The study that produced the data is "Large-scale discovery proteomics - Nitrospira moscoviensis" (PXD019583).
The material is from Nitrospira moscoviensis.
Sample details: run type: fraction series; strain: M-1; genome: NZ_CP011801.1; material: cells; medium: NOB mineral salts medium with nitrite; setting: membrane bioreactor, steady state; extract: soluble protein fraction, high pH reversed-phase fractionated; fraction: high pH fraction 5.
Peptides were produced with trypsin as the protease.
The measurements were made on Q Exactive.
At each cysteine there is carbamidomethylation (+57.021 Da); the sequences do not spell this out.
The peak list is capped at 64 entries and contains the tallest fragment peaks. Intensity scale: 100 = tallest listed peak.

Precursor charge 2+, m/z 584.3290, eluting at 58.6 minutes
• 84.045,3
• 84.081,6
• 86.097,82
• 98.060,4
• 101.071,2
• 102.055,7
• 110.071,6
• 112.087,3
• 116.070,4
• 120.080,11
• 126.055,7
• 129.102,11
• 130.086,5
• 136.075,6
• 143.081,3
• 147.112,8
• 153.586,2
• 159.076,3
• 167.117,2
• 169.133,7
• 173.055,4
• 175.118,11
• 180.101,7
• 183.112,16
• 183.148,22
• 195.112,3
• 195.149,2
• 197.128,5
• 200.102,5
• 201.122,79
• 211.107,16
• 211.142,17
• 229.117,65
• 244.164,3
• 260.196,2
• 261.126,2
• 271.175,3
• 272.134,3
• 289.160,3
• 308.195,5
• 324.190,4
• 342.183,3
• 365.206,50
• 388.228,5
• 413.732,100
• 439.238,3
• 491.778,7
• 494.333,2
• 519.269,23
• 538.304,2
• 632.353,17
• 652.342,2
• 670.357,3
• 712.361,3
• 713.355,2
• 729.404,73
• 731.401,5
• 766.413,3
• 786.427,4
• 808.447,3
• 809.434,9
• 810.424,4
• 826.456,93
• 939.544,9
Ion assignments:
y1 +R 175.118
y2 +N 289.160
y3 +V 388.228
y4 +M 519.269
y5 +L 632.353
y6 +P 729.404
y6²⁺ 365.206
y7 +P 826.456
y7²⁺ 413.732
y8 +L 939.544
b2 +EV 229.117
y2-NH3 272.134
y7-NH3 809.434
b2-H2O 211.107
b3-H2O 324.190
a1 102.055
a2 201.122
internal PP-CO 167.117
internal LP-CO 183.148
internal PP 195.112
internal LP 211.142
internal LPP 308.195
internal PLM 342.183
internal PPLM 439.238
internal PPLMV 538.304
internal PPLMVN 652.342
imm E-H2O 84.045
imm L/I 86.097
imm R-NH3 112.087
Top candidate: EVLPPLMVNR
Chance of being right: 99%
Formula: C52H90N14O14S | Backbone bonds with an ion: 8 of 9 | Taxon: Nitrospira moscoviensis | Stretches of unproven order: E1-V2